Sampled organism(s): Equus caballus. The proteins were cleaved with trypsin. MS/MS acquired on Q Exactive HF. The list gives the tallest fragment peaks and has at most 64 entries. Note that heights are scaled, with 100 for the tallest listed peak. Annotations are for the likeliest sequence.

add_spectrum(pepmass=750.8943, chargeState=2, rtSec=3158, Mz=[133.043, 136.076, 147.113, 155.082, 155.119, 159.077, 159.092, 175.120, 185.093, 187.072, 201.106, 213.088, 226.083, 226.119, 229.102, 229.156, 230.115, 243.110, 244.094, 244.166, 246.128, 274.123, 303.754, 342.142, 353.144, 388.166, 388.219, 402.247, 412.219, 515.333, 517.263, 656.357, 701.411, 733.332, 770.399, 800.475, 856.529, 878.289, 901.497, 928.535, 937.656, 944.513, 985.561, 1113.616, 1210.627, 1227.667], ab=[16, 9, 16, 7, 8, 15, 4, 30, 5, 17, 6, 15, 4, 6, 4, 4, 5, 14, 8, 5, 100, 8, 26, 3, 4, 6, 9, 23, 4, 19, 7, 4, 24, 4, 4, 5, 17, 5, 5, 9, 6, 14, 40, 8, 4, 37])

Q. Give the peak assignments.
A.
a1 133.04
imm. W 159.09
y1 175.12
int. NQ 243.11
a2 246.13
b2 274.12
b3 388.17
y4 402.25
y5 515.33
y6 701.41
y7 800.48
y8 928.54
y9 985.56
y10 1113.62
y11-NH3 1210.63
y11 1227.67

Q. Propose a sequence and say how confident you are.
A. C[Carbamidomethyl]INQGQVWIGGIR [near certain]
Likely interfering peptide: DAGEGGLSLAIEGPSK, 2+, precursor 750.89. Ions: y1 147.11, b2 187.07, b3 244.09, y4 388.22, y5 517.26, y9 901.50